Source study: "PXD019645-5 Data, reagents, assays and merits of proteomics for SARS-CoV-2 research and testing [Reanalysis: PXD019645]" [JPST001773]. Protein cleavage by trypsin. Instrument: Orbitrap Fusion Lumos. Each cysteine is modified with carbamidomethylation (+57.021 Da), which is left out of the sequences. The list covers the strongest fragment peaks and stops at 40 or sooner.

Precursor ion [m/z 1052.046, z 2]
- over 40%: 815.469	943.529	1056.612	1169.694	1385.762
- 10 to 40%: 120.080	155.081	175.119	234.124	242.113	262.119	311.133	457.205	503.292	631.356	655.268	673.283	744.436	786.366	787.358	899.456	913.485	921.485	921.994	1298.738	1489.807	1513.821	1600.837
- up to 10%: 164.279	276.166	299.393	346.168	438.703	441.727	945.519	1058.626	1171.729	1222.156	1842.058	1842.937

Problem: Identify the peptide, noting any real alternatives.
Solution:
1. NFPGSSQSEIIQAIQNLTR (almost certain)

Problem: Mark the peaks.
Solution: 943.529 y8, 1056.612 y9, 1385.762 y12, 1169.694 y10, 815.469 y7, 234.124 a2, 631.356 y5, 1298.738 y11, 744.436 y6, 921.994 y17^2+ M+1, 1513.821 y13, 242.113 internal-PGS, 120.080 Imm-F, 457.205 internal-PGSSQ, 155.081 internal-PG, 175.119 y1, 921.485 y17^2+, 503.292 y4, 262.119 b2, 276.166 y2